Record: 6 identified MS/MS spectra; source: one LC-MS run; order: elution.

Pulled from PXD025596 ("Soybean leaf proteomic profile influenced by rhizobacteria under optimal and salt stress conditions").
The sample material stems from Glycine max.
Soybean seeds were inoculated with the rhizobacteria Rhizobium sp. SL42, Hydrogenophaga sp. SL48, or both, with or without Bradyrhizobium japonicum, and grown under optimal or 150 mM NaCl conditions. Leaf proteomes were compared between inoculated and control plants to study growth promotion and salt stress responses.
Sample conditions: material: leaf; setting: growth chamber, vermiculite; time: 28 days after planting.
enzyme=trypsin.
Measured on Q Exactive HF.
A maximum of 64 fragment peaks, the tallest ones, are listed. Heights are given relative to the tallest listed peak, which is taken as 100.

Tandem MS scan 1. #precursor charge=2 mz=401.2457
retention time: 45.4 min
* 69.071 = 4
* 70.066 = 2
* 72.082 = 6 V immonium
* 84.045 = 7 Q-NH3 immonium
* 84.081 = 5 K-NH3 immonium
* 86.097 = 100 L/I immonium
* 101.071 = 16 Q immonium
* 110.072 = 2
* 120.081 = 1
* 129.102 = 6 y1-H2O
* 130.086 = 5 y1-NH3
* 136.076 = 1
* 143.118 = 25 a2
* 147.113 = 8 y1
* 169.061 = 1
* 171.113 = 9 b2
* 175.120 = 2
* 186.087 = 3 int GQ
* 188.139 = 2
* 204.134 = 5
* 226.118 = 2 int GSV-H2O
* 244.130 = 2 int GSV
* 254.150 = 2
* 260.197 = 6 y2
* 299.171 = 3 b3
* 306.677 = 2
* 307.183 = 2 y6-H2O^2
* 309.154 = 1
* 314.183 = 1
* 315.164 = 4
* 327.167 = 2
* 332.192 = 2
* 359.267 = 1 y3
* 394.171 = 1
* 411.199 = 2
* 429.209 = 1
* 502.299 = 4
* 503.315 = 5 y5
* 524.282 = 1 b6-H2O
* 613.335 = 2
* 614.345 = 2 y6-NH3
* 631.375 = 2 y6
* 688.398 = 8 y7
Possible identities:
- IGQGSVIK [0.98]
Error: +1.6 ppm
Residues whose order the peaks leave open: G4-S5

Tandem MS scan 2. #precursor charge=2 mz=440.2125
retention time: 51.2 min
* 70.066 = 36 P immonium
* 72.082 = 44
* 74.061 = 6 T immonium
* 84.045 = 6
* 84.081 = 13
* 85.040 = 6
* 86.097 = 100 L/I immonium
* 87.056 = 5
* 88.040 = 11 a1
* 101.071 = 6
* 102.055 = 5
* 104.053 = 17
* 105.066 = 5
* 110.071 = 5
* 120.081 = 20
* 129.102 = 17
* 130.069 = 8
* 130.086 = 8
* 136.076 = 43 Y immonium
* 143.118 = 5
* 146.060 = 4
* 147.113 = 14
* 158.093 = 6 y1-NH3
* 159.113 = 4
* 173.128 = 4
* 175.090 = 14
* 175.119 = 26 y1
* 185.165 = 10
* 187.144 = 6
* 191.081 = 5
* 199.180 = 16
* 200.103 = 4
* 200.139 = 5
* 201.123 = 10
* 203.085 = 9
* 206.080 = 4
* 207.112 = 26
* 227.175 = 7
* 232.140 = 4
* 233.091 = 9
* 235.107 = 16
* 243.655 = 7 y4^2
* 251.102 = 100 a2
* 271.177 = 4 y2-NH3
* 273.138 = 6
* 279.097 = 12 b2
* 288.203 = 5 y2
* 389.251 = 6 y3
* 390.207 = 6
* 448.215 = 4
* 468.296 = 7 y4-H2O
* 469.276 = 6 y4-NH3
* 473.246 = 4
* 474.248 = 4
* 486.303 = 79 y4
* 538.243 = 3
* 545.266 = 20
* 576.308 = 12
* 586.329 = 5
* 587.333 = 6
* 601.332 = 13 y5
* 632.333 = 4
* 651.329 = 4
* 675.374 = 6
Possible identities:
- DYDPTIR [0.99]
Error: -3.4 ppm
Residues whose order the peaks leave open: D1-Y2

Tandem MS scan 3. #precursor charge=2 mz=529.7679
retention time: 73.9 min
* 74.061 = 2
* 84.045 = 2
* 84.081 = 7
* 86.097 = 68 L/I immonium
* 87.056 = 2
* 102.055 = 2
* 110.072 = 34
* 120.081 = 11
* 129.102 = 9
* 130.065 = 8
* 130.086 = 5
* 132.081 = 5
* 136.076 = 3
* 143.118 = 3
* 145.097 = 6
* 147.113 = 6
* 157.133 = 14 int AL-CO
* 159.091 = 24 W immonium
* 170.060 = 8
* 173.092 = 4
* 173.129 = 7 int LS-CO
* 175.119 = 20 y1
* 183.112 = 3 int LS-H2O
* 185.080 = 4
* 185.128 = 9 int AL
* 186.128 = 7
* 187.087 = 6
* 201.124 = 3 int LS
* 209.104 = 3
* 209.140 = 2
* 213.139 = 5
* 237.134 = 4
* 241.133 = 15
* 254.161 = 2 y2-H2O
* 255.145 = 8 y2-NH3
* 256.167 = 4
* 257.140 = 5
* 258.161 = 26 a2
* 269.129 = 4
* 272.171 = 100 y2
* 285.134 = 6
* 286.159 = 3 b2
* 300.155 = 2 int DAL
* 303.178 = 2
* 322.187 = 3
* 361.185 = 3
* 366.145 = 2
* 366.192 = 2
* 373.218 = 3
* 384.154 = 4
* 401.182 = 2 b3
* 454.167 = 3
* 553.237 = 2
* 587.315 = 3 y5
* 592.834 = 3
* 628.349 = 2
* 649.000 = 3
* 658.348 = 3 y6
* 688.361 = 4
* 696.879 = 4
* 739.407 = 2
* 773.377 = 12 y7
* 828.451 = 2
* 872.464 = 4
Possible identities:
- WVDALSDPR [0.99]
Error: +1.9 ppm
Residues whose order the peaks leave open: W1-V2, L5-D7

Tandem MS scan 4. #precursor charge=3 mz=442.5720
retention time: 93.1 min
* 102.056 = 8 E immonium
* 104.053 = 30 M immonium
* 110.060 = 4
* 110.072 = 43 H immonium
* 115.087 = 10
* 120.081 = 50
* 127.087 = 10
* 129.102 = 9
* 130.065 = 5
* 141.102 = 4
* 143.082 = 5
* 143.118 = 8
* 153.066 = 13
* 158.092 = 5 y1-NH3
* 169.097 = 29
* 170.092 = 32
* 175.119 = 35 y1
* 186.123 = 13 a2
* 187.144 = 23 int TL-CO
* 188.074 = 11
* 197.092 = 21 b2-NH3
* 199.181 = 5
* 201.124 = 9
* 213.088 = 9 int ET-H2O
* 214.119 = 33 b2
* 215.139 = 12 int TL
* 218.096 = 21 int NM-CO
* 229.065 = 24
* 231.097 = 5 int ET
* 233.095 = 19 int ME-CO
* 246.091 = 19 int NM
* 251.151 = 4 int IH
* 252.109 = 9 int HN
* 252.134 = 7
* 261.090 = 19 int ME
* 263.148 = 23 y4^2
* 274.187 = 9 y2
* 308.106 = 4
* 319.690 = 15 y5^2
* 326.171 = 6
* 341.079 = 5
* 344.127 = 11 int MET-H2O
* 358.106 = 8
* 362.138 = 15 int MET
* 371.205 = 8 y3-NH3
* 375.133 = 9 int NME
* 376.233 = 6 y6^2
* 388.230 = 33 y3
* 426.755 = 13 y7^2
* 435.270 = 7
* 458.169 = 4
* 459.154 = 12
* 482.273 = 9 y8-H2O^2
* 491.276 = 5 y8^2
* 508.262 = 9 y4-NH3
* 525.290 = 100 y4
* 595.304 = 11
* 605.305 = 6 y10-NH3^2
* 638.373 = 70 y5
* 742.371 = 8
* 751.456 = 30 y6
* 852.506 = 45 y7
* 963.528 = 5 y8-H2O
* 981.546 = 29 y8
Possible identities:
- VNMETLIHNVR [0.99]
Error: +1.5 ppm
Residues whose order the peaks leave open: V1-N2

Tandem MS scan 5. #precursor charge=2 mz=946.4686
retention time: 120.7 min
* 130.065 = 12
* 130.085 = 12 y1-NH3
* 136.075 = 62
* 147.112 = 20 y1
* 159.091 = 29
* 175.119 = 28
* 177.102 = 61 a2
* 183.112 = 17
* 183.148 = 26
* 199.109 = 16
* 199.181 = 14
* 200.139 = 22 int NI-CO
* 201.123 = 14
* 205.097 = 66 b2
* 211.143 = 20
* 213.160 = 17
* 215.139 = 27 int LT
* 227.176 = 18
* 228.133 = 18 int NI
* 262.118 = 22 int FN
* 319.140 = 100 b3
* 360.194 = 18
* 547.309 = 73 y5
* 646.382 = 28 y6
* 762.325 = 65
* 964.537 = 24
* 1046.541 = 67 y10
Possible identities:
- GFNIEDAVGEDVVGELTK [0.90]
Error: +0.8 ppm
Residues whose order the peaks leave open: G1-F2, I4-V8, G9-V12, G14-T17

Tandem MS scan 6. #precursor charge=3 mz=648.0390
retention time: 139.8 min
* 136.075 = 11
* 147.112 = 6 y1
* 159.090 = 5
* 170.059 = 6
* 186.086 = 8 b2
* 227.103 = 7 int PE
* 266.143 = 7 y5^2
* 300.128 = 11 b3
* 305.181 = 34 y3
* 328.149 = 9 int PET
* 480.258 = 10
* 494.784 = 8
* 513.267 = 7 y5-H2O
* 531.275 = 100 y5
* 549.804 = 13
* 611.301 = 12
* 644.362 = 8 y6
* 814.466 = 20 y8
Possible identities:
- ANNLLFVSGVLGLIPETGK [0.90]
Error: +0.9 ppm
Residues whose order the peaks leave open: A1-N2, L4-L11, G12-L13, P15-E16, T17-G18